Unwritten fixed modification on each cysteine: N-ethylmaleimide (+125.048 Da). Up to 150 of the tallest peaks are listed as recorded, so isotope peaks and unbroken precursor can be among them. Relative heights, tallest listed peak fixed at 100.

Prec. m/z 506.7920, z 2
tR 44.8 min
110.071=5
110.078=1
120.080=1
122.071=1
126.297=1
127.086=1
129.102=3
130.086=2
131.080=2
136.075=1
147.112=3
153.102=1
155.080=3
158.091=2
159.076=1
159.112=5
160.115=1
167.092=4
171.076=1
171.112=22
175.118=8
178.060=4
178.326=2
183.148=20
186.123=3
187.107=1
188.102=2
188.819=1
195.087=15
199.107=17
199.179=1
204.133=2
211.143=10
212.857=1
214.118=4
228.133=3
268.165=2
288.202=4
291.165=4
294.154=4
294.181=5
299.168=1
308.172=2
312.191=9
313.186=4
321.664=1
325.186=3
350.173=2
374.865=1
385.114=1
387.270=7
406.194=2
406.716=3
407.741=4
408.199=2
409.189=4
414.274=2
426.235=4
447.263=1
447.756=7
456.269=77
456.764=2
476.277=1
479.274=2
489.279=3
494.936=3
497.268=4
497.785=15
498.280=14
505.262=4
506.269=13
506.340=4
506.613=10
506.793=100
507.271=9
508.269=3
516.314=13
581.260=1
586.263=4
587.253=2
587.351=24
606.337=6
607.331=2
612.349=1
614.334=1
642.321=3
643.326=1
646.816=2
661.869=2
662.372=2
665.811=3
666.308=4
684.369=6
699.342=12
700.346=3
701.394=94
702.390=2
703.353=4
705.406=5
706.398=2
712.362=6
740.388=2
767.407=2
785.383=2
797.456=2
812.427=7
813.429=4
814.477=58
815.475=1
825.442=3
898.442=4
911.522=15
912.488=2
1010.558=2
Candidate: TPINAEVLR
Reliability: 99%
PTMs: none
Explained intensity: 68%
Cleavages seen: 8 of 8
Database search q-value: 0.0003
Residues the ladder does not order: none
Matched peaks: parent++ = 506.793; y6 = 701.394; y8++ = 456.269; y7 = 814.477; y5 = 587.351; a2 = 171.112; internal PI-CO = 183.148; b2 = 199.107; y8 = 911.522; parent-H2O++ = 497.785; parent-NH3++ = 498.280; y4 = 516.314; internal PI = 211.143; b3 = 312.191; y1 = 175.118; y3 = 387.270; y8-NH3++ = 447.756; y6-NH3 = 684.369; y5++ = 294.181; b4 = 426.235; b5 = 497.268; y2 = 288.202; y7++ = 407.741; internal PIN = 325.186; internal IN = 228.133; y7-NH3 = 797.456; y1-NH3 = 158.091; y7 M+1 = 815.475; y8-H2O++ = 447.263; internal INA = 299.168
Likely interfering peptide: GHVNVVVIGHVDSGK, charge 3, m/z 506.28; its peaks: y1 = 147.112; b2 = 195.087; y2 = 204.133; y3 = 291.165; b3 = 294.154; y4 = 406.194; b4 = 408.199; y5 = 505.262; b6 = 606.337; y6 = 642.321; y7 = 699.342; b7 = 705.406; y8 = 812.427; y10 = 1010.558

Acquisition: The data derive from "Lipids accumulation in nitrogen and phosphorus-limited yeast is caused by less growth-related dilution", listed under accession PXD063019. The study covers Yarrowia lipolytica and Rhodotorula toruloides. Enzyme: trypsin. Fragmentation was done with HCD.